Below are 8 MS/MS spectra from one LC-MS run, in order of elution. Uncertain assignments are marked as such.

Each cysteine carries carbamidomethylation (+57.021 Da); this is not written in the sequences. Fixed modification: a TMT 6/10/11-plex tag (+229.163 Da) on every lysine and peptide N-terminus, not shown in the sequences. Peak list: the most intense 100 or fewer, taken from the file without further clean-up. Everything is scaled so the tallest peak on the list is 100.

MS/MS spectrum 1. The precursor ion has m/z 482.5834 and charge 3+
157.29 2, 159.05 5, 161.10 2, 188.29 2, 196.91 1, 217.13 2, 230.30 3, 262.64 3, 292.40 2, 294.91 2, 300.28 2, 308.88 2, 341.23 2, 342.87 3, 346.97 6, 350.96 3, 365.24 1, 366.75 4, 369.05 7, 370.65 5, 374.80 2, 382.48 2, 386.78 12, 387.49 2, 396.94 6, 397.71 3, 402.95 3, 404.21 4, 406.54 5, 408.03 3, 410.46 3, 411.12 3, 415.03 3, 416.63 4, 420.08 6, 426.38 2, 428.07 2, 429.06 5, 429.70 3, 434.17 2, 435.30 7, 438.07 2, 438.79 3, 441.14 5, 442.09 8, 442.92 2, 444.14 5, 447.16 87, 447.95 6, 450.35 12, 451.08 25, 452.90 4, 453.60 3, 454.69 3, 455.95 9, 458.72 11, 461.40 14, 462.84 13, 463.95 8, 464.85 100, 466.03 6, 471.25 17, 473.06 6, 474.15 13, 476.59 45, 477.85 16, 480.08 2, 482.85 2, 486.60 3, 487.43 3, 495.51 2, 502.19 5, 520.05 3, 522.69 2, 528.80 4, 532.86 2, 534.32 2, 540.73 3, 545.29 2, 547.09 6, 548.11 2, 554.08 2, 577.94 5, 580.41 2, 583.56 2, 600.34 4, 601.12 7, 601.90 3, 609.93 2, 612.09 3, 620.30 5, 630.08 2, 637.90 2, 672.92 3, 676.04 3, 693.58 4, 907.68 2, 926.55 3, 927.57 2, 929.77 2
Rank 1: not identified

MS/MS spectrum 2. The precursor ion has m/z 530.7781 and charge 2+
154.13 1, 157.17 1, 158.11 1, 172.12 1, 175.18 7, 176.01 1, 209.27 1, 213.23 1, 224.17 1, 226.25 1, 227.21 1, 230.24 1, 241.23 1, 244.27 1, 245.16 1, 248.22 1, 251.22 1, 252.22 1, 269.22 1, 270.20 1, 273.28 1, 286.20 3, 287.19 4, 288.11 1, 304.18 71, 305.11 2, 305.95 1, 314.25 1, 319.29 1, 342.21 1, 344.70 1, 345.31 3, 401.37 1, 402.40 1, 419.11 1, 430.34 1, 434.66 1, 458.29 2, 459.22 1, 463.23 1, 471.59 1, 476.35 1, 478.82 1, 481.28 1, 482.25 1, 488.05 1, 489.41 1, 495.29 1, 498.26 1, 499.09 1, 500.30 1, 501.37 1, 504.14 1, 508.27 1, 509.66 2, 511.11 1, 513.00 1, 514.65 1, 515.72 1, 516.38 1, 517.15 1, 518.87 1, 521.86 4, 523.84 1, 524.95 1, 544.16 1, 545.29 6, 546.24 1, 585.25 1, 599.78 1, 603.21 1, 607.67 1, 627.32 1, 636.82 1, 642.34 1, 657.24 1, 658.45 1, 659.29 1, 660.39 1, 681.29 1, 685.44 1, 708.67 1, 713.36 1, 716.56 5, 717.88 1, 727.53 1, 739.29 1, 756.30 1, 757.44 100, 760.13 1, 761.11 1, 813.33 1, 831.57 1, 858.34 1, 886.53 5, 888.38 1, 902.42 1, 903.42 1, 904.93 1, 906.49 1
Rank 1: DLSPDER
ID confidence: highly likely, 90%
Modifications: only the fixed ones | Calculated mass: 1059.5399 Da | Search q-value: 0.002 | Order not shown by the fragments: P4-D5
Assigned peaks: y1 (175.18), y2-H2O (286.20), y2-NH3 (287.19), y2 (304.18), b1 (345.31), b2 (458.29), b2 iso1 (459.22), prec-H2O²⁺ (521.86), b3 (545.29), b3 iso1 (546.24), y6 (716.56), b5 (757.44), b6 (886.53)

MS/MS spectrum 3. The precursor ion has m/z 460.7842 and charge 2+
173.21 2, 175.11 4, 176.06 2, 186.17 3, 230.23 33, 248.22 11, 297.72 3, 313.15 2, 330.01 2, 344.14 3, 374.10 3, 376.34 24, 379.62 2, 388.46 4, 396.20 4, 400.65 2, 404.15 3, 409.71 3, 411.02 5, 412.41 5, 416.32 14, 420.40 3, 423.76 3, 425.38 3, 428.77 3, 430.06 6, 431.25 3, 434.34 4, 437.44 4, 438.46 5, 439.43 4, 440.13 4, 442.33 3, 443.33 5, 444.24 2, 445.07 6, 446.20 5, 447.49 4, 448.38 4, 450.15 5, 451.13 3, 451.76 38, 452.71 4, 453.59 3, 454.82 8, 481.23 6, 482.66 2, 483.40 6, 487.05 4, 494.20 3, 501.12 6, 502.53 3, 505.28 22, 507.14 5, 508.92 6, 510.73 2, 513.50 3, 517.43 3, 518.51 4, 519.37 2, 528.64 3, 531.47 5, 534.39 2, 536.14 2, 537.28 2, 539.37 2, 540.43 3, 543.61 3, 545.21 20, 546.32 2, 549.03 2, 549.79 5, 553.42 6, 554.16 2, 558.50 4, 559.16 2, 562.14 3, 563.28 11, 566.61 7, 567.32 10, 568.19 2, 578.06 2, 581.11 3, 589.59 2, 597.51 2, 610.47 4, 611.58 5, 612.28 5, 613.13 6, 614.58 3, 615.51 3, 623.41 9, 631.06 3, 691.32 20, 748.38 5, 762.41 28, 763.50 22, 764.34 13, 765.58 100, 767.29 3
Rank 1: unassigned

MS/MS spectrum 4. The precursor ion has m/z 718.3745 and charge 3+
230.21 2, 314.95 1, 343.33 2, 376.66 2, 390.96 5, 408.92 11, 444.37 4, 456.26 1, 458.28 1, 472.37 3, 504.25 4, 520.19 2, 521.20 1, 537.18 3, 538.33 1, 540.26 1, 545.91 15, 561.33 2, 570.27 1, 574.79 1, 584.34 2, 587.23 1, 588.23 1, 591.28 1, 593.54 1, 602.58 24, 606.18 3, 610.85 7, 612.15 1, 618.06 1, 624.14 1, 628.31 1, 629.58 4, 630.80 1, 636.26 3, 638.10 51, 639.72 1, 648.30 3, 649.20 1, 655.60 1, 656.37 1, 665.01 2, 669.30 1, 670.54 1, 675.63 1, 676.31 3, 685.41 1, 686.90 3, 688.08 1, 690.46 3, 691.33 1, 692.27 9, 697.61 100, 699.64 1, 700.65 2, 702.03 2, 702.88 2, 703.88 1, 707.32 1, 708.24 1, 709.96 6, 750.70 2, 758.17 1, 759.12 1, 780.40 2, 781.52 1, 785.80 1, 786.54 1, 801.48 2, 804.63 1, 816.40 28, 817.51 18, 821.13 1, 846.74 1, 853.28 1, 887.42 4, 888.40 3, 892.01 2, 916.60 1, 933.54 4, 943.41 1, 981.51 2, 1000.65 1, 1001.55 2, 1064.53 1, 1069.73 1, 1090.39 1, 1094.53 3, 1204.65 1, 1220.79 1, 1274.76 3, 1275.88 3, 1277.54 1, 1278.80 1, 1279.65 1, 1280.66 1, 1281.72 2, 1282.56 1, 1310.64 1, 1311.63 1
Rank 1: unidentified

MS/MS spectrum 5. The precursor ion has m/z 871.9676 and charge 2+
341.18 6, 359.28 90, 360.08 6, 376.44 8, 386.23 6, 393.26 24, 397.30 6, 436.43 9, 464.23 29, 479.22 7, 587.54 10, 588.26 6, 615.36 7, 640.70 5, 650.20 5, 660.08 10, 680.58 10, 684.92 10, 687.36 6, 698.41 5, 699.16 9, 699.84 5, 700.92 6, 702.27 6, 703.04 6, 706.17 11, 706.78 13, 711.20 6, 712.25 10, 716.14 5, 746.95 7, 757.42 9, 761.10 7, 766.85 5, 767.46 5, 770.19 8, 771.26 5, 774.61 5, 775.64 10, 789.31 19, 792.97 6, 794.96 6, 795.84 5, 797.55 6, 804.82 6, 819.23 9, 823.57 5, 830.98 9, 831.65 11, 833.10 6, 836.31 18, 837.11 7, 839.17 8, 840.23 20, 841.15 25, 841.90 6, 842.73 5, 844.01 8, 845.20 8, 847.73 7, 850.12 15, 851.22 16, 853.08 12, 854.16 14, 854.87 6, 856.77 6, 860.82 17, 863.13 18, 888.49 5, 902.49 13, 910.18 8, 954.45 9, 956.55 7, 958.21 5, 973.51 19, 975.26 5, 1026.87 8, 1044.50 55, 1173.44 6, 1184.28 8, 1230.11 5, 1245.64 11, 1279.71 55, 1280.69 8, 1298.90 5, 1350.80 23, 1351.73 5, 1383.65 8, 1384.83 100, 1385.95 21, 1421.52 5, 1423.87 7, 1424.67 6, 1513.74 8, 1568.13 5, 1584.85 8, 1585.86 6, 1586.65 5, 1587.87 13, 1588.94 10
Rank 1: YAPVEIAAPGADPSR
ID confidence: highly likely, 95%
Modifications: only the fixed ones | Calculated mass: 1741.9202 Da | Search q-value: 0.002 | Order not shown by the fragments: P3-E5, P9-D12, P13-R15
Assigned peaks: y3 (359.28), y3 iso1 (360.08), b1 (393.26), a2 (436.43), b2 (464.23), y7 (699.16), b5 (789.31), y9 (841.15), prec-H2O²⁺ (863.13), b6 (902.49), y10 (954.45), b7 (973.51), b8 (1044.50), y13 (1279.71), y13 iso1 (1280.69), y14 (1350.80), y14 iso1 (1351.73), b12 (1384.83), b12 iso1 (1385.95)

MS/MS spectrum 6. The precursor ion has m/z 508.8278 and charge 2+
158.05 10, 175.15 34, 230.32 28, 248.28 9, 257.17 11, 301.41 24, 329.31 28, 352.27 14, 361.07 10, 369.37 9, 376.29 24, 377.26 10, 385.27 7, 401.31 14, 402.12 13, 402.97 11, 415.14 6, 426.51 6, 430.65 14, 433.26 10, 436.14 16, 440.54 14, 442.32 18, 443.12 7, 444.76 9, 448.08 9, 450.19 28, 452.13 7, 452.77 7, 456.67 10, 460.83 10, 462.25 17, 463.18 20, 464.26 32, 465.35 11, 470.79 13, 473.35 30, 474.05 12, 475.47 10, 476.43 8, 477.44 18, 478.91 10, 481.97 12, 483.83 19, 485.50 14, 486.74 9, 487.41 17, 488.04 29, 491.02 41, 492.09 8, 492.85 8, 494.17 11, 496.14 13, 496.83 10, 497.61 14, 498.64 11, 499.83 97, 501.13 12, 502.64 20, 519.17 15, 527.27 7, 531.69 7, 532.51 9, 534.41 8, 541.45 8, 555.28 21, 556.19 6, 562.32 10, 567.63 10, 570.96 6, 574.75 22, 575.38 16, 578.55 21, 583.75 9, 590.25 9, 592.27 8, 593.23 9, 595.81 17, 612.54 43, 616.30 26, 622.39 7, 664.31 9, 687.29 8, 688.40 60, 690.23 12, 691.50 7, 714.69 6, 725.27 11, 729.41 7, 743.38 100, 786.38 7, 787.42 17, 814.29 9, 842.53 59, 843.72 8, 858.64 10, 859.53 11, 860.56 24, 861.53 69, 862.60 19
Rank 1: VLLGMVR
ID confidence: highly likely, 90%
Modifications: only the fixed ones | Calculated mass: 1015.6415 Da | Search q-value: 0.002 | Order not shown by the fragments: none
Assigned peaks: y1 (175.15), b1 (329.31), b2 (442.32), b2 iso1 (443.12), y4 (462.25), prec-H2O²⁺ (499.83), a3 (527.27), b3 (555.28), b3 iso1 (556.19), y5 (575.38), b4 (612.54), y6 (688.40), b5 (743.38), b6 (842.53), b6 iso1 (843.72)

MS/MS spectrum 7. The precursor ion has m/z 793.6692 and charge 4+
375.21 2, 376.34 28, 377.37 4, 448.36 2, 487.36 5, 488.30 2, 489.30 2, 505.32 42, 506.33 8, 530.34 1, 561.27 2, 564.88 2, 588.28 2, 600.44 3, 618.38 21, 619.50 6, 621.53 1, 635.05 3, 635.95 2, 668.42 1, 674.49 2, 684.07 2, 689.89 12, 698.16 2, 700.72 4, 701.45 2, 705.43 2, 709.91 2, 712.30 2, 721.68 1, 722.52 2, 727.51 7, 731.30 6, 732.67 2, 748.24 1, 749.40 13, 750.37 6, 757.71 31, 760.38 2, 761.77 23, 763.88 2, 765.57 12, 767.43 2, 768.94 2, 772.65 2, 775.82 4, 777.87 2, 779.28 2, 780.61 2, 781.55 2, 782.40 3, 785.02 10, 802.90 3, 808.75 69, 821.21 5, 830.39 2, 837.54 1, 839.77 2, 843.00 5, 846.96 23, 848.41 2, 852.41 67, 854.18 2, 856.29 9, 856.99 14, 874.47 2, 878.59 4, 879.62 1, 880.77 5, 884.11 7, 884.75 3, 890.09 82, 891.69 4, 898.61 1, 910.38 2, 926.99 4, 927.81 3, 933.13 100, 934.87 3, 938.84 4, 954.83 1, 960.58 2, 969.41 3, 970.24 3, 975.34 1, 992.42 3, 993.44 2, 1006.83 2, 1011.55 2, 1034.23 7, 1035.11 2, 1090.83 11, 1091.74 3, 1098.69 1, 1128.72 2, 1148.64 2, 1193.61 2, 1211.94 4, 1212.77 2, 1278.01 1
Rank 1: HKDETAEMLPTPEELNEMLEK
ID confidence: almost certain, 98%
Modifications: only the fixed ones | Calculated mass: 3170.6448 Da | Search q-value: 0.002 | Order not shown by the fragments: H1-L9, P10-T11, P12-E14
Assigned peaks: y1 (376.34), y1 iso1 (377.37), y2-H2O (487.36), y2-H2O iso1 (488.30), y2 (505.32), y2 iso1 (506.33), y3-H2O (600.44), y3 (618.38), y3 iso1 (619.50), b14³⁺ (689.89), y4 (749.40), y4 iso1 (750.37), b9²⁺ (757.71), b16³⁺ (765.57), b17³⁺ (808.75), b18³⁺ (852.41), b11²⁺ (856.29), y5 (878.59), y5 iso1 (879.62), b19³⁺ (890.09), b20³⁺ (933.13), y6 (992.42), y6 iso1 (993.44), b14²⁺ (1034.23), b15²⁺ (1090.83)

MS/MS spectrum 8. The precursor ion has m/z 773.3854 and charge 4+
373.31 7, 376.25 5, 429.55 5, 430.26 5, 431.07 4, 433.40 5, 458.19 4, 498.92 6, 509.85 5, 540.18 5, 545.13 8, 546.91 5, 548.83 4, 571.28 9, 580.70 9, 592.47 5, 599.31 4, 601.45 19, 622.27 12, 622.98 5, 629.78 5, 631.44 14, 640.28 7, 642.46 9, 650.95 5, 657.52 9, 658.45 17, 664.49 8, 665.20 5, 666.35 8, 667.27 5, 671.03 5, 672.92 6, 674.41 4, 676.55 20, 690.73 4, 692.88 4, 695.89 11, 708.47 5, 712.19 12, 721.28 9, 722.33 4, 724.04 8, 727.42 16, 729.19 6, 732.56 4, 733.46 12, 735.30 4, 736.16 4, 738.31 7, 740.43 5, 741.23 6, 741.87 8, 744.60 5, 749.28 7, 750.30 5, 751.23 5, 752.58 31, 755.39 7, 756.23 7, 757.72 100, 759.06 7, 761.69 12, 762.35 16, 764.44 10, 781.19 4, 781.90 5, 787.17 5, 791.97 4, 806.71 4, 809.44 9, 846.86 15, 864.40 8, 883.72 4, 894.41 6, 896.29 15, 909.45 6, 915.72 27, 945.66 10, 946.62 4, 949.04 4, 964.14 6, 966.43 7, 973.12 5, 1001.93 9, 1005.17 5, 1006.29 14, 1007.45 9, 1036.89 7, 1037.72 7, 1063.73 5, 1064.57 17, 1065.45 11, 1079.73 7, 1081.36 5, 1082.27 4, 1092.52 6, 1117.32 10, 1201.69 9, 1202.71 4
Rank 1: M(ox)CALHCAATPGFEVVHGLLDYTLNR
ID confidence: almost certain, 99%
Modifications: oxidation on M1 | Calculated mass: 3089.5088 Da | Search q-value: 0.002 | Order not shown by the fragments: M1-L4, C6-A7, P10-V14, G17-L18, L19-D20, Y21-R25
Assigned peaks: b8²⁺ (580.70), y10²⁺ (601.45), b9²⁺ (631.44), y5 (666.35), b16³⁺ (676.55), b4 (721.28), b4 iso1 (722.33), y7 (894.41), b14²⁺ (896.29), y16²⁺ (915.72), b15²⁺ (945.66), y18²⁺ (1001.93), y9 (1064.57), y9 iso1 (1065.45), y20²⁺ (1117.32), y10 (1201.69), y10 iso1 (1202.71)

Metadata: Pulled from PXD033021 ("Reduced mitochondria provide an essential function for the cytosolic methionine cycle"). This one is from Paratrimastix pyriformis. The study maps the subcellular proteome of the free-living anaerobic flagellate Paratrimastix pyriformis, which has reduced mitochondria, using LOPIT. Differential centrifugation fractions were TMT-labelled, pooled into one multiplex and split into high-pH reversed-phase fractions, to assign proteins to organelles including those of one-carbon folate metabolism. Peptides were produced with trypsin as the protease. Instrument: Orbitrap Fusion, CID. Low-resolution MS/MS; allow 0.5 m/z on fragment masses.